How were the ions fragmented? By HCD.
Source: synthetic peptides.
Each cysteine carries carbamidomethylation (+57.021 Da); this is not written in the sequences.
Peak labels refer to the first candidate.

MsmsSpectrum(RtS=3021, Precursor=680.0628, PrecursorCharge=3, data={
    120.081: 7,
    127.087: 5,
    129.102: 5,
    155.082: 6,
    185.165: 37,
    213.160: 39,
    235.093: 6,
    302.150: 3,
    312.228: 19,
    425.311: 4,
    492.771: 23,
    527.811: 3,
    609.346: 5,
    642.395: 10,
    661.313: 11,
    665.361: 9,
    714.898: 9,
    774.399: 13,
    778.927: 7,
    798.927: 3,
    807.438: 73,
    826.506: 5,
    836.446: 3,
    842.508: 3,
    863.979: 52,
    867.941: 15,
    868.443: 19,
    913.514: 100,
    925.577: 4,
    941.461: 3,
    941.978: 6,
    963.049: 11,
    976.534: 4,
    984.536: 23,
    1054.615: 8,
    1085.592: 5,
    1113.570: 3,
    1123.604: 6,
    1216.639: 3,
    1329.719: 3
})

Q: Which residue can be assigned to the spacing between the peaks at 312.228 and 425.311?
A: Gap: 113.083 | Match: leucine or isoleucine (L/I) | Residue mass: 113.084

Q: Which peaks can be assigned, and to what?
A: [(642.40, "y5"), (842.51, "y7"), (1085.59, "y9"), (1216.64, "y10"), (1329.72, "y11"), (665.36, "y11^2"), (714.90, "y12^2"), (778.93, "y13^2"), (807.44, "y14^2"), (863.98, "y15^2"), (913.51, "y16^2"), (609.35, "y16^3"), (963.05, "y17^2"), (213.16, "b2"), (312.23, "b3"), (425.31, "b4"), (798.93, "y14-NH3^2"), (185.17, "a2")]

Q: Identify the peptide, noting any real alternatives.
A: IVVLGQVLMNESLPIEKR
Estimated probability: 99%